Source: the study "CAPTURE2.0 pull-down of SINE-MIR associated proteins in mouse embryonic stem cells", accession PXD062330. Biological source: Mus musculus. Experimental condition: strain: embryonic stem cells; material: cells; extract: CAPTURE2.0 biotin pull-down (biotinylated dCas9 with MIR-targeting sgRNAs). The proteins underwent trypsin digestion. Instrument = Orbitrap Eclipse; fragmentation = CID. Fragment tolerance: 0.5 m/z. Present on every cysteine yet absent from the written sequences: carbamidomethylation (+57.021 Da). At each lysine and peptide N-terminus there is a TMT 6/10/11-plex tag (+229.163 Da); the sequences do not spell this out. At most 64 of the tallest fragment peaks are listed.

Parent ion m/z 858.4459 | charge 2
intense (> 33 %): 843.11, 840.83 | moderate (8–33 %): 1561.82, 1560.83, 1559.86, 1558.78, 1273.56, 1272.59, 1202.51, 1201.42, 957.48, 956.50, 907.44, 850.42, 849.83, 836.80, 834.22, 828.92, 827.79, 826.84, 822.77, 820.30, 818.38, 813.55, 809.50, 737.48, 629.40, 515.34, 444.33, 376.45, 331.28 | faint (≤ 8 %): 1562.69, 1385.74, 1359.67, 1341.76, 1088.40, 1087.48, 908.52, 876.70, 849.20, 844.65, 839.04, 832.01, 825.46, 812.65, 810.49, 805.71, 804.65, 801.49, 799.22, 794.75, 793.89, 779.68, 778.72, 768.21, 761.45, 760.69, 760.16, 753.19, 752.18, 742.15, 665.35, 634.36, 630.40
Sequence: TIANMFGSCEK
Match confidence: very strong, 99%
Modifications: only the fixed ones; Calculated mass: 1714.8788 Da; Mass error: -0.9 ppm; Intensity explained: 24%; Cleavages seen: 8 of 10; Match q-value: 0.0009; Protein match: Lymphocyte-specific helicase (Hells, Q60848); Position in protein: 470-480; Protein's organism: Mus musculus; Precursor neutral mass: 1714.877 Da; Order taken from the database: G7-S8, C9-E10
Peak assignments: 331.28 = b1, 376.45 = y1, 444.33 = b2, 515.34 = b3, 629.40 = b4, 665.35 = y3, 809.50 = y5, 810.49 = y5 isotope, 850.42 = parent-NH3²⁺, 907.44 = b6, 908.52 = b6 isotope, 956.50 = y6, 957.48 = y6 isotope, 1087.48 = y7, 1272.59 = y9, 1385.74 = y10